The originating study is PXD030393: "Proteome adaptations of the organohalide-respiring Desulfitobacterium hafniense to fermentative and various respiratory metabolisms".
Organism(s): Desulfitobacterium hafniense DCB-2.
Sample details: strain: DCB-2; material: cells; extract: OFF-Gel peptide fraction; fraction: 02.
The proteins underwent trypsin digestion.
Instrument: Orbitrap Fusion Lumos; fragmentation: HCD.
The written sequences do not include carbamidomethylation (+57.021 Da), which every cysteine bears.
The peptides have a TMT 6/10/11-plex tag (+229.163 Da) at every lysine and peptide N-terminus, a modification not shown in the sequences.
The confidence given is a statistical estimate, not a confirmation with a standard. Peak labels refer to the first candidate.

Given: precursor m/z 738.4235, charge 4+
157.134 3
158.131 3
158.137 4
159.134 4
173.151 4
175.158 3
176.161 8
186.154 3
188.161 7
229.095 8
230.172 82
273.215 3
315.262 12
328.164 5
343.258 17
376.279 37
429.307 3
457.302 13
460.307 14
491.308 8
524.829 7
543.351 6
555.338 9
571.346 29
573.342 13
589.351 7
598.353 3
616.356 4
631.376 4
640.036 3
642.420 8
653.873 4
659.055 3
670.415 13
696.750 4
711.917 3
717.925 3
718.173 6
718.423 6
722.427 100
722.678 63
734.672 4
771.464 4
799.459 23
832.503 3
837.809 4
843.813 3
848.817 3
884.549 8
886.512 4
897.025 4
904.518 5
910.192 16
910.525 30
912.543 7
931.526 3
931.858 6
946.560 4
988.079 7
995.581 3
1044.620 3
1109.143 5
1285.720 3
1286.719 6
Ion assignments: [(376.279, "y1"), (491.308, "y2"), (460.307, "y4^2"), (524.829, "y5^2"), (589.351, "y6^2"), (653.873, "y7^2"), (832.503, "y8^2"), (555.338, "y8^3"), (897.025, "y9^2"), (598.353, "y9^3"), (946.560, "y10^2"), (631.376, "y10^3"), (343.258, "b1"), (457.302, "b2"), (571.346, "b3"), (670.415, "b4"), (799.459, "b5"), (912.543, "b6"), (995.581, "b7-64"), (315.262, "a1"), (429.307, "a2"), (543.351, "a3"), (642.420, "a4"), (771.464, "a5"), (884.549, "a6"), (722.427, "p-64^4"), (328.164, "int(NNV)"), (616.356, "int(EKE)"), (230.172, "cleaved tag"), (722.678, "p-64^4 M+1")]
Peptide call: LNNVEIM[+15.9949]VEKEEEAKDK
Match confidence: 99%
Mods: oxidation on M7 | Chemical formula: C117[13C]16H224N26[15N]4O41S | Calculated monoisotopic mass: 2949.6504 Da | Error: +4.9 ppm | Matched intensity: 72% | Protein match: DNA-directed RNA polymerase subunit alpha (rpoA, B8G1Z4) | Protein positions: 231-247 | Protein's organism: Desulfitobacterium hafniense | Observed mass: 2949.665 Da | Stretches of unproven order: A14-K15